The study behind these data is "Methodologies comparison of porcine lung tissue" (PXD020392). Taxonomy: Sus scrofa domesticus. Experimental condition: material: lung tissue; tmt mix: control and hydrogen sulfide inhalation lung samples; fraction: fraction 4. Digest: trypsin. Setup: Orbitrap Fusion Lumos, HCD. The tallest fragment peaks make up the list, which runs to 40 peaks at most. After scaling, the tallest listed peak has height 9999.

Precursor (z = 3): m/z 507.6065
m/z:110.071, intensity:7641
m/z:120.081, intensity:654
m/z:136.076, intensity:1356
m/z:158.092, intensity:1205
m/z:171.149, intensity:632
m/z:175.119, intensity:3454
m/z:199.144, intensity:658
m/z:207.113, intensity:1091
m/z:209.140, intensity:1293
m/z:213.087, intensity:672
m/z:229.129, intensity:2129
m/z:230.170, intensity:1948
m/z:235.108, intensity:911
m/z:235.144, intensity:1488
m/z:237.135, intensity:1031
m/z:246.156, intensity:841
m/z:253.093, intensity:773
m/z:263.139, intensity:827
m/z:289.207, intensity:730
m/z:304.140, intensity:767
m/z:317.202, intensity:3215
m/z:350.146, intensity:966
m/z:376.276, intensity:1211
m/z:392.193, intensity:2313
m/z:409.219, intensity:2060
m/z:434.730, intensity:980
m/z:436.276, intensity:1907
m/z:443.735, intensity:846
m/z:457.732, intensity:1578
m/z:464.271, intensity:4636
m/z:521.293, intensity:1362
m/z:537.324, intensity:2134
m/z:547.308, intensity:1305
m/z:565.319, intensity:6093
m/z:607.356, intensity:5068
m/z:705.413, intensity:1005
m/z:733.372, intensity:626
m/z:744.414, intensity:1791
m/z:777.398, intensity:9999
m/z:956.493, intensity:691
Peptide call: [TMT6plex]-SFTPDHVVYAR
Probability: 99%
Formula: C67[13C]4H106N17[15N]O19 | Monoisotopic mass: 1519.7986 Da | Matched intensity: 91% | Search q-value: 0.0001 | Precursor neutral mass: 1519.798 Da | Order not shown by the fragments: P4-D5
Fragment annotation:
ion	m/z
Imm-H	110.071
Imm-F	120.081
Imm-Y	136.076
y1-NH3	158.092
int VV-CO	171.149
y1	175.119
int VV	199.144
int YA-CO	207.113
int HV-CO	209.140
int PD	213.087
y2-NH3	229.129
tag ion	230.170
int YA	235.108
int VY-CO	235.144
int HV	237.135
y2	246.156
int DH	253.093
int VY	263.139
a1	289.207
b1	317.202
int PDH	350.146
y3-NH3	392.193
y3	409.219
a2	436.276
b6^2+	457.732
b2	464.271
a3	537.324
b3-H2O	547.308
b3	565.319
y5	607.356
y6	744.414
b5	777.398
y8	956.493